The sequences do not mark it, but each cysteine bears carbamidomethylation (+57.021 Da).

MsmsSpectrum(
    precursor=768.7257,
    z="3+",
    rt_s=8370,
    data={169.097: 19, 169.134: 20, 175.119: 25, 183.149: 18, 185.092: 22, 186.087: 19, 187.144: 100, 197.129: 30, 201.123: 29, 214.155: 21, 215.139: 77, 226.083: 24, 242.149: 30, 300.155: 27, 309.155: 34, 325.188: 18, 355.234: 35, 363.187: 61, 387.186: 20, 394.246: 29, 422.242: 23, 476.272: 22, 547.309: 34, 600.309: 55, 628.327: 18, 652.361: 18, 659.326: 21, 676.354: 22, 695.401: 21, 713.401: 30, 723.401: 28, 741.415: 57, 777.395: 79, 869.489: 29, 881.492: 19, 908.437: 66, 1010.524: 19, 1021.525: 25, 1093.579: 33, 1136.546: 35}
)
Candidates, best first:
#1 QLILSDAIENADLMTEALSEK | 0.99
PTMs: none; Calculated mass: 2303.1566 Da; Organism: Ruegeria pomeroyi; Neutral mass: 2303.155 Da; Residues the ladder does not order: Q1-L2, L4-A7, I8-A11, S19-K21
Marked peaks: 363.187 -> y3 | 476.272 -> y4 | 547.309 -> y5 | 676.354 -> y6 | 777.395 -> y7 | 908.437 -> y8 | 1021.525 -> y9 | 1136.546 -> y10 | 242.149 -> b2 | 355.234 -> b3 | 741.415 -> b7 | 659.326 -> y6-NH3 | 652.361 -> b6-H2O | 723.401 -> b7-H2O | 214.155 -> a2 | 186.087 -> int(NA) | 201.123 -> int(LS) | 300.155 -> int(DAI) | 387.186 -> int(LSDA)

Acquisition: Organisms in this study: Alteromonas macleodii and Ruegeria pomeroyi DSS-3. Recorded for this sample: strain: DSS-3; material: cells; medium: glucose + acetate. The protease used was trypsin. Instrument = Orbitrap Fusion.